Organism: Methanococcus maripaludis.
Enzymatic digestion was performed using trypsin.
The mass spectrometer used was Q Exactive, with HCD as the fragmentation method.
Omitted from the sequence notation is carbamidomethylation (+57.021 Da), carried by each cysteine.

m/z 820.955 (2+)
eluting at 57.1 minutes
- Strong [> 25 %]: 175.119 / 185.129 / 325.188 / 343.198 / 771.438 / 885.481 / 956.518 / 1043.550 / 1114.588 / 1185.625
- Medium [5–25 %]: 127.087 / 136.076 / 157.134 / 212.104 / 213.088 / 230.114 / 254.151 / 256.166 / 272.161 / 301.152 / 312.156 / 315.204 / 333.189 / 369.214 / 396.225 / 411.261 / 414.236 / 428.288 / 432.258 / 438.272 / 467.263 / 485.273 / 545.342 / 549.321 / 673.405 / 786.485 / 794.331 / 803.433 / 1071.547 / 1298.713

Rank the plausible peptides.
1. LASAIAASANPEIVSAR, 0.99

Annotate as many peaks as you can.
a2: 157.134
y1: 175.119
b2: 185.129
internal NP: 212.104
internal ASA: 230.114
b3-H2O: 254.151
internal AIA: 256.166
b3: 272.161
internal AASA: 301.152
a4: 315.204
b4-H2O: 325.188
y3: 333.189
b4: 343.198
y4: 432.258
b5-H2O: 438.272
y5: 545.342
y7: 771.438
y8: 885.481
y9: 956.518
y10: 1043.550
y11: 1114.588
y12: 1185.625
y13: 1298.713